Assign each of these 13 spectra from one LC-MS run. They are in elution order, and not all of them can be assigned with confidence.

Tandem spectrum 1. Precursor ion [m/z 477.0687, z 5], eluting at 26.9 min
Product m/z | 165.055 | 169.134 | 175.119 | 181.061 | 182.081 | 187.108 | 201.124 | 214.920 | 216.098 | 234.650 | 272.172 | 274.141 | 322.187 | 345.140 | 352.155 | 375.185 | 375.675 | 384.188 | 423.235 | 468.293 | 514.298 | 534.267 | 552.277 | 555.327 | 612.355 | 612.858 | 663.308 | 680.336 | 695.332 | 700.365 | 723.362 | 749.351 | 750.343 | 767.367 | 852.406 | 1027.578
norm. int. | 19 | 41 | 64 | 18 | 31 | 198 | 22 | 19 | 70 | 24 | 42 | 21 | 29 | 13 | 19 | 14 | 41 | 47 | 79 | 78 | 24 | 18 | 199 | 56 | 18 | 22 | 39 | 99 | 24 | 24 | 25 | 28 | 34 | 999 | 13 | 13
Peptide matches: not identified

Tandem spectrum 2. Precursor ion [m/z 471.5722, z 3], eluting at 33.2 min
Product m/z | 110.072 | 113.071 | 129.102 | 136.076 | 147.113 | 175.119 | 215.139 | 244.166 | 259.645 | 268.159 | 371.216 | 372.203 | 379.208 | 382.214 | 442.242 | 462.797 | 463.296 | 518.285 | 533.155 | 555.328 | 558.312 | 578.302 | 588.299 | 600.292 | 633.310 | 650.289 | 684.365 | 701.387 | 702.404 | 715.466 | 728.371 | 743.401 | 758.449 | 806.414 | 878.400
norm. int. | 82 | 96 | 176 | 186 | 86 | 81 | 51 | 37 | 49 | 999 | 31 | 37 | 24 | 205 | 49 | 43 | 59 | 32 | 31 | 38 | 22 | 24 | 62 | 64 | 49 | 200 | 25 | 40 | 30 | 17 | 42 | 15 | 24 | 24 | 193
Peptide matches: {"GRGTYDLDFRGR": "90%"}
Backbone bonds with an ion: 5 of 11
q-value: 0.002
Protein: RNA binding motif protein 6 (Rbm6, S4R1W5)
Location: 177-188
Order not shown by the fragments: G1-R2, G3-T4, Y5-D6, L7-D8, F9-G11
Peak annotations: 268.159 y4 2+ | 382.214 y6 2+ | 650.289 b6 | 878.400 b8 | 136.076 immonium Y | 175.119 y1 | 600.292 y10 2+ | 633.310 y5-NH3 | 259.645 y4-NH3 2+ | 372.203 b4 | 518.285 y4-NH3 | 371.216 y3-NH3

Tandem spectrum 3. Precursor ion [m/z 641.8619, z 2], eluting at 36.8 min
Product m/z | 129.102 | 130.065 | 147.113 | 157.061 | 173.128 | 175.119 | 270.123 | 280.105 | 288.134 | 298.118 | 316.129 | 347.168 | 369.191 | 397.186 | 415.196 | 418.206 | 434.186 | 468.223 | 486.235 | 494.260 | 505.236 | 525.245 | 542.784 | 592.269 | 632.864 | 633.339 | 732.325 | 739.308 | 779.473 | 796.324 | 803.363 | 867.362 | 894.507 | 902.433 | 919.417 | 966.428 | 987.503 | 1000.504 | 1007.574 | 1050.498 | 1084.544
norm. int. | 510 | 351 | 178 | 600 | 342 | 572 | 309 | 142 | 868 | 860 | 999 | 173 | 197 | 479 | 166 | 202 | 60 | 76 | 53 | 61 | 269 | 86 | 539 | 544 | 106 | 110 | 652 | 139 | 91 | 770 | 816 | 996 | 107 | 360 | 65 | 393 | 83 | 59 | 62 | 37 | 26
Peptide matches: no reliable match

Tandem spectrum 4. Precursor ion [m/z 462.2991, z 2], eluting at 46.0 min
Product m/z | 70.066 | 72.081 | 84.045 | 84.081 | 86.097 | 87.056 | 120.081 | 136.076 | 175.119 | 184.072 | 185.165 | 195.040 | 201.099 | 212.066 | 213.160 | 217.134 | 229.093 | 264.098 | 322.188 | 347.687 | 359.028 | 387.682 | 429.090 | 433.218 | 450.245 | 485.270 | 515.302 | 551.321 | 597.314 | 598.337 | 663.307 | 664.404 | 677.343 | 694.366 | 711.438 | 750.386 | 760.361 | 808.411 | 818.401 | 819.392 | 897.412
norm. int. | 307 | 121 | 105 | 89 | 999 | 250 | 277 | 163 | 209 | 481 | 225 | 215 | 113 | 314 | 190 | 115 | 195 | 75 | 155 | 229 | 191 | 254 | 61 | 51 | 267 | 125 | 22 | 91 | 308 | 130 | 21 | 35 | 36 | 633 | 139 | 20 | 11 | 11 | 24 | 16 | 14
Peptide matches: no confident match

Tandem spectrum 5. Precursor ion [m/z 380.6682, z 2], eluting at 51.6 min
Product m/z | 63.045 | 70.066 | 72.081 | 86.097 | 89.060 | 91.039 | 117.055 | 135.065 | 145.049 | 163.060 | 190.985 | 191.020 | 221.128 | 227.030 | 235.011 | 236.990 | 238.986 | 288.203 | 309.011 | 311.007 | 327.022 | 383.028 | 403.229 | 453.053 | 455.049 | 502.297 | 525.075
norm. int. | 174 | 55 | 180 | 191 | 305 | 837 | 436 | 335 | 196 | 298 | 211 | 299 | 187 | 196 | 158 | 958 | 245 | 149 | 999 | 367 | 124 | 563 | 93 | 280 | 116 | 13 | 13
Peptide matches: unknown

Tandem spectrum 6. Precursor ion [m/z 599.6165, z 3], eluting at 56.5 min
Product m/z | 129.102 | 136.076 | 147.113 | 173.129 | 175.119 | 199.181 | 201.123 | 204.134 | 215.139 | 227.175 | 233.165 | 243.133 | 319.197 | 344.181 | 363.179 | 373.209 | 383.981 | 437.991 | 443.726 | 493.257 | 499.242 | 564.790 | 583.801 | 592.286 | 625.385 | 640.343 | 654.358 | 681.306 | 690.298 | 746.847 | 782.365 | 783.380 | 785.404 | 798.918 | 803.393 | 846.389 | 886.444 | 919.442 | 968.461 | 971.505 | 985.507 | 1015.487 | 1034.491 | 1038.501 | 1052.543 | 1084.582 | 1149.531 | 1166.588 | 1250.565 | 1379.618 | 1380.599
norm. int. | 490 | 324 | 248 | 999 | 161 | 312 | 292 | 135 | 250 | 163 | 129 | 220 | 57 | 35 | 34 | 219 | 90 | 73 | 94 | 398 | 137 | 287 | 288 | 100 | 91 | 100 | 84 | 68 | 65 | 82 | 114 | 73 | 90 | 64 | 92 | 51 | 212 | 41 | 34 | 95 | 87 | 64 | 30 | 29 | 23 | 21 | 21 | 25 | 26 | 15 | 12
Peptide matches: no peptide assigned
Part of the spectrum fits: KFVIHPESNNLIIIETDHNAYTEATK [z=5] - 147.113 y1 | 319.197 y3 | 625.385 b5 | 1034.491 y9 | 1166.588 b10 | 1250.565 y11

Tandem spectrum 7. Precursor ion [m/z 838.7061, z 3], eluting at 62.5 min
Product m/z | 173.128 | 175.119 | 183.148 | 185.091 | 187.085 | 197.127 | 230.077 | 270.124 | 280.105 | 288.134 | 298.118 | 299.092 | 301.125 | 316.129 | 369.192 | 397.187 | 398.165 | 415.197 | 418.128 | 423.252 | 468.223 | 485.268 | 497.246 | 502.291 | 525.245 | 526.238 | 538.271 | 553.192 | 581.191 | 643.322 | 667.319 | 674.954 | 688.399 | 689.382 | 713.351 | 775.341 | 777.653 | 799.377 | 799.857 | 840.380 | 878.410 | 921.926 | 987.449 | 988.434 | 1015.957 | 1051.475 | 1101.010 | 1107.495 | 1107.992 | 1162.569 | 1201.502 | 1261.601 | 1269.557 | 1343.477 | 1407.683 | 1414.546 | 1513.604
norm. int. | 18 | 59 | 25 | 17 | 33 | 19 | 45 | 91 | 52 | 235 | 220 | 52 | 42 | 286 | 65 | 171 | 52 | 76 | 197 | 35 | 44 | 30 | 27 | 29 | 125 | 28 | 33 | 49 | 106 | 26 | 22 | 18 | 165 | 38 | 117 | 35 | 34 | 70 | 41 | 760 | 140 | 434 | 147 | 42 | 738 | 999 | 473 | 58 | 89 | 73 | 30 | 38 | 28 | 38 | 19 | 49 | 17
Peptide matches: unassigned

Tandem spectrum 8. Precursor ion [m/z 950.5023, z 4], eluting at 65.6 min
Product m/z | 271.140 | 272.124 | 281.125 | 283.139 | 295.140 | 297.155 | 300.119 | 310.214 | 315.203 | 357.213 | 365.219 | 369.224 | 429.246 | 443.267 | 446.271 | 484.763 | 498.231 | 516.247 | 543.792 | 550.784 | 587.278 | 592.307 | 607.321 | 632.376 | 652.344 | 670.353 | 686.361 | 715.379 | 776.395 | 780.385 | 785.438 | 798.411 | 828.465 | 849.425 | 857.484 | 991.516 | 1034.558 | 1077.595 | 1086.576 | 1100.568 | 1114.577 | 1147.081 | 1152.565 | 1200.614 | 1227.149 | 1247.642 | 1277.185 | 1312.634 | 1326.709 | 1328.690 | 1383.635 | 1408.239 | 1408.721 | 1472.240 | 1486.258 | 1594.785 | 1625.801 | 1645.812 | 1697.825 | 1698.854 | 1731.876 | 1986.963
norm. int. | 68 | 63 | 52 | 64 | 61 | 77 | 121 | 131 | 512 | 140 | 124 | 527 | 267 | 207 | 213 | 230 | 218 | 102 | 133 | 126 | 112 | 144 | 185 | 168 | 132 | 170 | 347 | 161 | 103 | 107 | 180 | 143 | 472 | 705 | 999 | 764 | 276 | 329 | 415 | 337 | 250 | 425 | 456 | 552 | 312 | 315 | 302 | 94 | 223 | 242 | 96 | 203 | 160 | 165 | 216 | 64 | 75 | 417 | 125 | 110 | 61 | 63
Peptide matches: {"IKDMLNIPSSASHSLHPVLLPSDVFDQPQSVGNKK": "90%"}
Backbone bonds with an ion: 11 of 34
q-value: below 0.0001
Protein: RNA-binding region-containing protein 3 (Rnpc3, Q3UZ01)
Location: 285-319
Order not shown by the fragments: I1-D3, M4-N6, P8-H16, P17-L20, P21-D23, D26-Q27, P28-Q29, S30-V31, G32-K35
Peak annotations: 857.484 y8 | 828.465 b7 | 1645.812 y15 | 1100.568 y10 | 1077.595 b20 2+ | 1247.642 y11 | 1227.149 b23 2+ | 1034.558 y19 2+ | 429.246 y8 2+ | 1328.690 y12-H2O | 484.763 y9-NH3 2+ | 1486.258 y28 2+ | 446.271 y4 | 632.376 y6 | 715.379 b6 | 357.213 b3 | 310.214 int. PVL | 550.784 y10 2+ | 300.119 int. PSD | 272.124 int. PSS | 1731.876 b16
Likely interfering peptide: AGAAATAGVQEPGAPGSGAQGGPGFVGWGAPAK [z=3] - 271.140 b4 | 315.203 y3 | 670.353 b9 | 686.361 y7 | 798.411 b10 | 1086.576 y11 | 1152.565 b14 | 1200.614 y13

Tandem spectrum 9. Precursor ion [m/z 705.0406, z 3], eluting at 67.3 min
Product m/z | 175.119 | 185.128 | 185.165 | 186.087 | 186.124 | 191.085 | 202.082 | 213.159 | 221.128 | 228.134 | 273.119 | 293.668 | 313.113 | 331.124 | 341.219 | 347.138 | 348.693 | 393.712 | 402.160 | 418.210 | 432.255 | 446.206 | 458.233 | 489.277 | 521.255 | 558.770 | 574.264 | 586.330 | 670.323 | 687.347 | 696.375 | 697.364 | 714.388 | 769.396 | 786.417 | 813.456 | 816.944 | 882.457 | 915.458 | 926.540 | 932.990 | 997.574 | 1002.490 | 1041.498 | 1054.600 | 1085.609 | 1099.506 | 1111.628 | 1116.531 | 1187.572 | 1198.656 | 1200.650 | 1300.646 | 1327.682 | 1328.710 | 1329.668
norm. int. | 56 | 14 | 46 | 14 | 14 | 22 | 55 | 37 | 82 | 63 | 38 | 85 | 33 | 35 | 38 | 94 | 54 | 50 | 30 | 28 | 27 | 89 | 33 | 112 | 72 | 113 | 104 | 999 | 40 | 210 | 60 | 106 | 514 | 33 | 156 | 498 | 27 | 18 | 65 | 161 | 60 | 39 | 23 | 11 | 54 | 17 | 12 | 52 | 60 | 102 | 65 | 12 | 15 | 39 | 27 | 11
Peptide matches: unknown

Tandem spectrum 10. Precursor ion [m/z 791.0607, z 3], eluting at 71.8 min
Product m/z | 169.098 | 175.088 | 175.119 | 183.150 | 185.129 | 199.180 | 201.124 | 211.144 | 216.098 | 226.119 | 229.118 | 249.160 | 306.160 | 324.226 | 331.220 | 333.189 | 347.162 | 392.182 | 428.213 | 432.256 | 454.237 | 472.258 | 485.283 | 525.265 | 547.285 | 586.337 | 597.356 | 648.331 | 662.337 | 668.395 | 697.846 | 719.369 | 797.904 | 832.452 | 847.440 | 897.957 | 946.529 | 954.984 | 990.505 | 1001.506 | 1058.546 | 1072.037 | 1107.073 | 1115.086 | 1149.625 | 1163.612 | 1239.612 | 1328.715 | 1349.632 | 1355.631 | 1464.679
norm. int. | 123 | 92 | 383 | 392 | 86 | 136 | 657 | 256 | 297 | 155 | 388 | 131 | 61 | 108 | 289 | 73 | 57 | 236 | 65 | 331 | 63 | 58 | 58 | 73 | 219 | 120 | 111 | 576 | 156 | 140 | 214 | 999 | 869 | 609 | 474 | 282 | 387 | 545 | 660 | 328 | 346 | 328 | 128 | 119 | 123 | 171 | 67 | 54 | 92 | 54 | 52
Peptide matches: {"EVYAHAGTTLQGKM[Oxidation]YITCGRR": "65%"}
Peak annotations: 990.505 y18 2+ | 201.124 a2 | 954.984 y17 2+ | 229.118 b2 | 175.119 y1 | 1072.037 y19 2+ | 331.220 y2 | 392.182 b3

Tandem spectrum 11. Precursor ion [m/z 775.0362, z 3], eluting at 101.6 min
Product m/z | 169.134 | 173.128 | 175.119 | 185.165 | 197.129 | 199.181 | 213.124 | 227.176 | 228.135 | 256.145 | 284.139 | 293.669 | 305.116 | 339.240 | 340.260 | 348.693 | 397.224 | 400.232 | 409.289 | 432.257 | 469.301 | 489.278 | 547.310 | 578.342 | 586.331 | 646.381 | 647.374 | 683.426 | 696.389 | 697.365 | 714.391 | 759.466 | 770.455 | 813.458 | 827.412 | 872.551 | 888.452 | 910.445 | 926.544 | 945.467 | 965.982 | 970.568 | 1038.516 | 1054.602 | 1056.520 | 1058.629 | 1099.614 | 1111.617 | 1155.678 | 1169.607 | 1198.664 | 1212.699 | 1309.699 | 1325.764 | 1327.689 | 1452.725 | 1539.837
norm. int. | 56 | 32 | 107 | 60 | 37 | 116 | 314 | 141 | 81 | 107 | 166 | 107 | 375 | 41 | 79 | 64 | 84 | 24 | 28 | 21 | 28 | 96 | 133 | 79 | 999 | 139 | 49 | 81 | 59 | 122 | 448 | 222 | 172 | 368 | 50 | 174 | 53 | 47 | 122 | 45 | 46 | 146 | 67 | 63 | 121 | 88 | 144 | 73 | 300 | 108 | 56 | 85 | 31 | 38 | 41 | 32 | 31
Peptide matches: not identified

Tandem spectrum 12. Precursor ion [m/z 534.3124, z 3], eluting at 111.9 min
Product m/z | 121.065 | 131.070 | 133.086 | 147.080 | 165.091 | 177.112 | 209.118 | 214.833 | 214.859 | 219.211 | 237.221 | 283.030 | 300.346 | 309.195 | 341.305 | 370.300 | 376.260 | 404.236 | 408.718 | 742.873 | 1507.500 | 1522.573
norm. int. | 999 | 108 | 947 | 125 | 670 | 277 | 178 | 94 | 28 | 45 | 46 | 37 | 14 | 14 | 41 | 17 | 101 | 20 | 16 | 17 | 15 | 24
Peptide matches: none found

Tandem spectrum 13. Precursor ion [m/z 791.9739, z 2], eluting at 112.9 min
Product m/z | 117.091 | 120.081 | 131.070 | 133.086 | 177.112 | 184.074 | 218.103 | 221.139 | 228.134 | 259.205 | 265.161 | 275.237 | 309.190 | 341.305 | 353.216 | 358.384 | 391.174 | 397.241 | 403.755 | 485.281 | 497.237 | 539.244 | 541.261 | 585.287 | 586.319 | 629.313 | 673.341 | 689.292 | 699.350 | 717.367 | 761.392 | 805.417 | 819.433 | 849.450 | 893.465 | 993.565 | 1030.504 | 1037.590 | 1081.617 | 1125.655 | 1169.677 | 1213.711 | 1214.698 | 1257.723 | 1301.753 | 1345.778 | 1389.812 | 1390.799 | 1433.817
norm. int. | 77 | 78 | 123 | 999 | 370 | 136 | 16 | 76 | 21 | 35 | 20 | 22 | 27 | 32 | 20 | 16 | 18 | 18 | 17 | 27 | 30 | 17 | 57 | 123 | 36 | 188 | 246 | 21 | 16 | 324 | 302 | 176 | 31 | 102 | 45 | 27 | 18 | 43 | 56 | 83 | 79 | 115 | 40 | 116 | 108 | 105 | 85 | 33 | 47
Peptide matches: no peptide assigned

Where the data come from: This one is from Mus musculus. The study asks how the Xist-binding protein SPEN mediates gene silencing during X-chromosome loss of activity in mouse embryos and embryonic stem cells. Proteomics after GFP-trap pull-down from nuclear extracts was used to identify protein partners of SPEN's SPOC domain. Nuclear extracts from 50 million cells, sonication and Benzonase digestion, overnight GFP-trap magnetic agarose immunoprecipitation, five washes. Digestion was done with trypsin. Measured on Q Exactive HF-X (HCD).